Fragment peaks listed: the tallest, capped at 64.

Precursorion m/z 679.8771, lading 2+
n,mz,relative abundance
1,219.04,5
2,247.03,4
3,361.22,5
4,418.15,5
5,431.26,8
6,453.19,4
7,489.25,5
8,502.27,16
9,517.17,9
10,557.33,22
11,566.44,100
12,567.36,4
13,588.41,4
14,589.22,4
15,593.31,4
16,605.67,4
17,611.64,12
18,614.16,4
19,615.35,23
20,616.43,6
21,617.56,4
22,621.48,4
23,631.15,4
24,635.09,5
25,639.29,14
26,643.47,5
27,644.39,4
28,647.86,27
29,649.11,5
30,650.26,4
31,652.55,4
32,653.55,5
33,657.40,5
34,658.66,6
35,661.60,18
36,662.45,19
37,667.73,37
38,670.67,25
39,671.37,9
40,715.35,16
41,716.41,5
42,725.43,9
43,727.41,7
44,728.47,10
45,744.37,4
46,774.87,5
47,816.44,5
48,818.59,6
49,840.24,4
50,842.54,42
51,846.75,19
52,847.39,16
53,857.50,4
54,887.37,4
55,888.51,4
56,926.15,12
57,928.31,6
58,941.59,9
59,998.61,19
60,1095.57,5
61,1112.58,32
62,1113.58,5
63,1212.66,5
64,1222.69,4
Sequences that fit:
- M(+15.99)VNGVNILANAVK [99%]
Mods: oxidation on M1 | Calculated mass: 1357.7388 Da | Error: +0.6 ppm | Share of listed intensity explained: 36% | Cleavages seen: 10 of 12 | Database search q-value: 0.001 | Observed mass: 1357.740 Da
Fragment annotation: 431.26 y4+, 502.27 y5+, 615.35 y6+, 728.47 y7+, 842.54 y8+, 941.59 y9+, 998.61 y10+, 1112.58 y11+, 247.03 b2+, 361.22 b3+, 418.15 b4+, 517.17 b5+, 631.15 b6+, 744.37 b7+, 857.50 b8+, 1113.58 b11+, 1212.66 b12+, 614.16 b6-NH3+, 727.41 b7-NH3+, 219.04 a2+, 489.25 a5+, 670.67 precursor-H2O++, 616.43 y6+ M+1

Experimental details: The sample was digested using trypsin. Mass spectrometer LTQ Orbitrap Elite, fragmentation CID. Low-resolution MS/MS; allow 0.5 m/z on fragment masses.